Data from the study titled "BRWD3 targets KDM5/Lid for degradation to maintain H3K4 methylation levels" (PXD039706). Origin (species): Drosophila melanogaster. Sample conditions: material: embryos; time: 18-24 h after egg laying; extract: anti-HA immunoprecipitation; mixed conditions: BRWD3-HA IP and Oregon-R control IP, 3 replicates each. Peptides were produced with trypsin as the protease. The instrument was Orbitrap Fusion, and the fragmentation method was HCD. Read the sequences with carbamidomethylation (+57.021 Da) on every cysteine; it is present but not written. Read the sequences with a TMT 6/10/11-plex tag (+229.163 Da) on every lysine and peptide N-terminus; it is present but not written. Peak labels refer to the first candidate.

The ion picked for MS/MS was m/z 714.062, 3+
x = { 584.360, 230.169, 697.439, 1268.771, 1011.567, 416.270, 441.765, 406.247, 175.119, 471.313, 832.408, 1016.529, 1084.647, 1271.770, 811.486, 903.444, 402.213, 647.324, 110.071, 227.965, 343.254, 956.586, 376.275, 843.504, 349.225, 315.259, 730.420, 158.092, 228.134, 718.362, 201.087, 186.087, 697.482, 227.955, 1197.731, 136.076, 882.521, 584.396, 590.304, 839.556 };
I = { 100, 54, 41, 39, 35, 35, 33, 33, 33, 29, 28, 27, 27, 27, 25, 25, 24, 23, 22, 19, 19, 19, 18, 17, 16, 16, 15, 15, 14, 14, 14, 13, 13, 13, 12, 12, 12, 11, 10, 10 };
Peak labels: y1 (175.12), y5 (590.30), y6 (647.32), y7 (718.36), y8 (832.41), y9 (903.44), y10 (1016.53), b2 (416.27), b4 (584.36), b5 (697.44), b6 (811.49), b7 (882.52), b8 (1011.57), y1-NH3 (158.09), y3-NH3 (402.21), internal NA (186.09), internal AE (201.09), internal IN (228.13), intact tag (230.17)
Top hit: SVPAINAEILANAGGNPFR (very high)
Formula: C92[13C]4H155N26[15N]O28 | Monoisotopic mass: 2139.1639 Da | Share of listed intensity explained: 56% | Backbone bonds with an ion: 13 of 18 | Protein: Pre-mRNA-splicing factor CWC22 homolog (ncm, Q9VJ87) | Protein positions: 909-927 | Observed mass: 2139.164 Da | Residues the ladder does not order: S1-V2, P3-A4, G15-F18